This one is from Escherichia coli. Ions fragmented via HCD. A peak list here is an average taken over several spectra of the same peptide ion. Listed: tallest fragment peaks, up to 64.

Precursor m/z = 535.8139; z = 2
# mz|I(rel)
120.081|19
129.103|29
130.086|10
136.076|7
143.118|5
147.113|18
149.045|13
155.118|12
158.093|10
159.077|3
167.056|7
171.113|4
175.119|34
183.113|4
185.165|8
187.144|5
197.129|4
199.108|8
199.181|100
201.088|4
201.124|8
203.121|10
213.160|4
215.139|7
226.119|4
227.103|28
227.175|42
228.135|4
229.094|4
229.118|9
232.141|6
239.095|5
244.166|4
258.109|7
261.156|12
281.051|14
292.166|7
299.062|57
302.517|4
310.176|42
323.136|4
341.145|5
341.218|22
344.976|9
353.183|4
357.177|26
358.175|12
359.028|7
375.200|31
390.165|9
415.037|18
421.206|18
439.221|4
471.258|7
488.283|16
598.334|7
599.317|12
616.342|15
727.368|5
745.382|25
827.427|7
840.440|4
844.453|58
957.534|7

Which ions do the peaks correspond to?
147.113: y1; 261.156: y2; 375.200: y3; 488.283: y4; 616.342: y5; 745.382: y6; 844.453: y7; 957.534: y8; 227.175: b2; 129.103: y1-18; 130.086: y1-17; 358.175: y3-17; 471.258: y4-17; 599.317: y5-17; 727.368: y6-18; 827.427: y7-17; 199.181: a2; 185.165: int. IV-28; 201.124: int. VE-28; 213.160: int. IV; 228.135: int. IN; 229.094: int. NN; 229.118: int. VE; 258.109: int. EQ; 357.177: int. VEQ

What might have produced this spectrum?
IIVEQINNK - secure

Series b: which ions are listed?
b2.

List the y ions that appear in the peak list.
y1, y2, y3, y4, y5, y6, y7 and y8.

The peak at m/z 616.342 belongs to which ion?
The annotation at m/z 616.342 is y5, which stands for the last 5 residues (QINNK), charge 1+.